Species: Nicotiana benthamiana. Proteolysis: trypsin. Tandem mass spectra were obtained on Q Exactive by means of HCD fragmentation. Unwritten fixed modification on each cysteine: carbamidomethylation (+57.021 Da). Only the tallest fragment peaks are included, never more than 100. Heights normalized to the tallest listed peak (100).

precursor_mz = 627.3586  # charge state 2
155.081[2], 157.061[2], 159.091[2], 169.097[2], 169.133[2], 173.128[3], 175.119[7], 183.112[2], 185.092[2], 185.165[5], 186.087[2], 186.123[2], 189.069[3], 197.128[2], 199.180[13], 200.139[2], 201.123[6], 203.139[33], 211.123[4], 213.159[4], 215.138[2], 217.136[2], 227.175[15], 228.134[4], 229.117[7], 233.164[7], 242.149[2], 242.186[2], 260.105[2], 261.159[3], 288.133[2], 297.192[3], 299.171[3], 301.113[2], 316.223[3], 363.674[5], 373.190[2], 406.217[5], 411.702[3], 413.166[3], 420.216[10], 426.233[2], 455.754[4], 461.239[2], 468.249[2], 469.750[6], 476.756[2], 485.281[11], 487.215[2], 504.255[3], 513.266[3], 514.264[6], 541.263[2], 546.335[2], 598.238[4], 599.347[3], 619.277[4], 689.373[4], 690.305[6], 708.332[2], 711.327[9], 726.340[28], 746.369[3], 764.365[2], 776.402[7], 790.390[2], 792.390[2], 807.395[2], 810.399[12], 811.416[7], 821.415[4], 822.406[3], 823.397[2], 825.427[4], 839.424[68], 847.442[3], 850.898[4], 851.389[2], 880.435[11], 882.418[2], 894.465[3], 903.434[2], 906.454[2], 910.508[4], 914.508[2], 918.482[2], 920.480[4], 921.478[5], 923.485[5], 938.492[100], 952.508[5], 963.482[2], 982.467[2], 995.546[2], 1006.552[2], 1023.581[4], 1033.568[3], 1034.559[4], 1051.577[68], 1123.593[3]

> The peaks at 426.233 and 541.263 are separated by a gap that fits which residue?
Gap: 115.030 | Match: aspartate (D) | Residue mass: 115.027

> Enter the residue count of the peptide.
Residues: 12.

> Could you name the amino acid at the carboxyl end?
A = alanine.

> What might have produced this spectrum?
KPAEDGQLVILA
Est. probability: 99%

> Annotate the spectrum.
{"b9": 938.49, "b10": 1051.58, "b8": 839.42, "y2": 203.14, "b7": 726.34, "int(IL)": 227.18, "int(IL-CO)": 199.18, "b8++": 420.22, "b9++": 469.75, "int(LV-CO)": 185.17, "b7++": 363.67, "int(LV)": 213.16, "a10": 1023.58, "b9-H2O": 920.48, "b10-NH3": 1034.56, "b8-H2O": 821.42, "y3": 316.22, "int(GQL)": 299.17, "b8-NH3++": 411.70, "int(PAED)": 413.17, "b8-NH3": 822.41, "b3": 297.19, "a5": 513.27, "b10-H2O": 1033.57, "b5": 541.26, "b9-NH3++": 461.24, "b4": 426.23, "b7-H2O": 708.33, "int(PA)": 169.10, "int(DGQ)": 301.11, "int(GQ)": 186.09, "int(QL)": 242.15}

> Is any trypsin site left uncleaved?
No missed cleavages.